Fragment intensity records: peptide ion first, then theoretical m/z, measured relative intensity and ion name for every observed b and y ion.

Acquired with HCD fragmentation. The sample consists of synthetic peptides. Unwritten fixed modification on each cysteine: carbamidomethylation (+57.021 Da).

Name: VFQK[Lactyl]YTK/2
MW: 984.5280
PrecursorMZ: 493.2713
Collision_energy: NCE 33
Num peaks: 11
147.113 20 y1
247.144 19 b2
248.160 30 y2
370.203 3 y5^2+
375.203 5 b3
411.224 48 y3
443.737 12 y6^2+
575.319 2 b4
611.340 68 y4
739.398 94 y5
886.467 100 y6

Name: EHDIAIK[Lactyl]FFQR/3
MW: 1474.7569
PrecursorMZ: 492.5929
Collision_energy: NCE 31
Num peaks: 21
134.058 2 b2^2+
175.119 43 y1
225.627 3 y3^2+
248.114 1 b4^2+
267.109 11 b2
299.161 12 y4^2+
303.178 17 y2
382.136 19 b3
399.219 12 y5^2+
440.232 8 b7^2+
450.246 52 y3
455.761 2 y6^2+
495.220 21 b4
547.821 1 y8^2+
566.257 46 b5
597.314 100 y4
679.341 34 b6
797.430 36 y5
879.457 2 b7
910.515 3 y6
1209.663 1 y9

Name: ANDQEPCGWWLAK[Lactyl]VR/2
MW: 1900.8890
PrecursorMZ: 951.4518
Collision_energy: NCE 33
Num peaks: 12
175.119 50 y1
186.087 36 b2
274.187 26 y2
301.114 53 b3
429.173 16 b4
474.303 42 y3
545.341 61 y4
558.215 32 b5
658.425 55 y5
844.504 100 y6
1030.583 27 y7
1087.605 69 y8

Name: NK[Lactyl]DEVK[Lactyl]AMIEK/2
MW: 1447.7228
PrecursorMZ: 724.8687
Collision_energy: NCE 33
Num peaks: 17
147.113 48 y1
276.155 31 y2
296.162 8 y5^2+
315.166 93 b2
389.239 33 y3
430.193 26 b3
465.232 4 b7^2+
520.280 34 y4
559.236 12 b4
591.317 57 y5
658.304 6 b5
667.847 4 y10^2+
791.433 69 y6
890.502 30 y7
929.457 5 b7
1019.544 35 y8
1134.571 100 y9

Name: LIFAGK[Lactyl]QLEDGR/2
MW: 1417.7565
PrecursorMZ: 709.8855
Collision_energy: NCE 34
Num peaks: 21
175.119 9 y1
227.175 62 b2
232.140 39 y2
347.167 13 y3
374.244 11 b3
445.281 2 b4
459.238 2 y7^2+
472.284 6 b8^2+
476.210 13 y4
487.749 1 y8^2+
523.267 2 y9^2+
589.294 20 y5
596.801 5 y10^2+
702.419 1 b6
717.353 32 y6
830.477 1 b7
917.469 15 y7
974.490 85 y8
1045.527 69 y9
1192.596 100 y10
1305.680 4 y11

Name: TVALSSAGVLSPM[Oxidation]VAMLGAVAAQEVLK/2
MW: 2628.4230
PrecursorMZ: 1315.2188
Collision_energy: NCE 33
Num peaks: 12
147.113 36 y1
201.123 77 b2
260.197 26 y2
272.160 100 b3
385.245 19 b4
687.404 20 y6
758.441 70 y7
985.568 61 y10
986.552 70 b11
1098.652 21 y11
1229.692 36 y12
1644.870 42 b17

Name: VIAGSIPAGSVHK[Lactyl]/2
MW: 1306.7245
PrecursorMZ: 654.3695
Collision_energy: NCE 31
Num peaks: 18
110.071 10 imm. H
213.160 100 b2
284.197 45 b3
341.218 3 b4
428.250 4 b5
455.261 1 y3
512.775 1 y10^2+
541.334 3 b6
599.315 1 y5
638.387 65 b7
670.352 3 y6
709.424 54 b8
766.446 1 b9
853.478 1 b10
967.521 7 y9
1024.542 25 y10
1095.579 4 y11
1208.663 1 y12

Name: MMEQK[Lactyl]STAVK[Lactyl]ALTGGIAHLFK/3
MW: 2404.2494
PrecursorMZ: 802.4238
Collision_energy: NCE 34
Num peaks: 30
147.113 16 y1
263.088 25 b2
294.181 19 y2
392.131 14 b3
407.265 13 y3
421.748 6 y8^2+
472.272 11 y9^2+
520.189 6 b4
544.324 25 y4
615.361 22 y5
639.807 3 b10^2+
713.924 4 y13^2+
720.305 16 b5
728.445 4 y6
785.467 19 y7
842.488 69 y8
843.483 40 y16^2+
908.385 6 b7
943.536 100 y9
943.541 100 y17^2+
979.422 17 b8
1056.620 51 y10
1078.491 27 b9
1127.657 63 y11
1327.773 37 y12
1349.644 4 b11
1426.842 7 y13
1497.879 7 y14
1598.927 6 y15
1685.958 7 y16

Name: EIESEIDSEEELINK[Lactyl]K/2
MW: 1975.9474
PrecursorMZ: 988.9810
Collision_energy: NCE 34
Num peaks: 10
147.113 33 y1
243.134 56 b2
347.229 37 y2
372.177 18 b3
461.272 100 y3
574.356 54 y4
588.251 15 b5
687.440 24 y5
1276.627 47 y10
1389.711 42 y11